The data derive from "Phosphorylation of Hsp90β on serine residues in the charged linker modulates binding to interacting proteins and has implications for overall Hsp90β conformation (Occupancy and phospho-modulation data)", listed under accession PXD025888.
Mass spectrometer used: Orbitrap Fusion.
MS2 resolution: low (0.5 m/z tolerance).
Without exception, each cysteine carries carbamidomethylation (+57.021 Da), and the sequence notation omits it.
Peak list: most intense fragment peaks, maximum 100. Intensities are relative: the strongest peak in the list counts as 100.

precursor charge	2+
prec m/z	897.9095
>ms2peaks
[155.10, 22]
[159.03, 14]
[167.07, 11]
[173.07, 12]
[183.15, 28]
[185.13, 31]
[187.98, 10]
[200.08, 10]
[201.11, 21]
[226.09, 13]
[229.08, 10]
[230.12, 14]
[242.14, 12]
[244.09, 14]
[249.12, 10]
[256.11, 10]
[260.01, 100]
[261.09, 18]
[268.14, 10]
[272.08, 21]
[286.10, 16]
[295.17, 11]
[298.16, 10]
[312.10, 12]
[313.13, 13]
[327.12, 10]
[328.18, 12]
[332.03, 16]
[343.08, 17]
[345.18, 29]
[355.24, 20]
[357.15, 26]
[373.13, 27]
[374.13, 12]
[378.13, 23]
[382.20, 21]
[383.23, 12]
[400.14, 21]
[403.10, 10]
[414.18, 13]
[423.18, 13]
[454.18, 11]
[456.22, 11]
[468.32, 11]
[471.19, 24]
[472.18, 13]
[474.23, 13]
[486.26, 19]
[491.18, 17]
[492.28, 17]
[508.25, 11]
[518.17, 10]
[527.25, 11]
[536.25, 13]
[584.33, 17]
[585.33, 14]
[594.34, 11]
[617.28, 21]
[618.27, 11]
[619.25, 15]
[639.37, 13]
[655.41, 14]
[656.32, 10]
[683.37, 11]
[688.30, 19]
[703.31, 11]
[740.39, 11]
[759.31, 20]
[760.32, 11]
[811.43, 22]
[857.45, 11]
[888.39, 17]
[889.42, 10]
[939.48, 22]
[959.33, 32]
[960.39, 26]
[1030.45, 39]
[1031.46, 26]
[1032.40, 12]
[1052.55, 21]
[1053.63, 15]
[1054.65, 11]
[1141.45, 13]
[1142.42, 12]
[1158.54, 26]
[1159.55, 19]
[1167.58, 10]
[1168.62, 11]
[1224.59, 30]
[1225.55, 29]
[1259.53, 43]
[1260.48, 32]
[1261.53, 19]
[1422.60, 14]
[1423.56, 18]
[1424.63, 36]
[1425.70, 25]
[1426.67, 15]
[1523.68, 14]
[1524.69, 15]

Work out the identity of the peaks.
- 155.10: y1 +K(+8)
- 286.10: y2 +M
- 357.15: y3 +A
- 486.26: y4 +E
- 617.28: y5 +M
- 688.30: y6 +A
- 759.31: y7 +A
- 888.39: y8 +E
- 959.33: y9 +A
- 1030.45: y10 +A
- 1158.54: y11 +Q
- 1259.53: y12 +T
- 1422.60: y13 +Y
- 260.01: b3 +SGD
- 373.13: b4 +L
- 536.25: b5 +Y
- 268.14: y2-H2O
- 1141.45: y11-NH3
- 518.17: b5-H2O
- 619.25: b6-H2O
- 345.18: a4
- 508.25: a5
- 618.27: y5 iso1
- 760.32: y7 iso1
- 889.42: y8 iso1
- 1031.46: y10 iso1
- 1159.55: y11 iso1
- 1260.48: y12 iso1

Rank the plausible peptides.
1. SGDLYTQAAEAAMEAMK(+8), 99%

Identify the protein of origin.
Eukaryotic elongation factor 2 kinase (EEF2K, O00418), residues 689 to 705.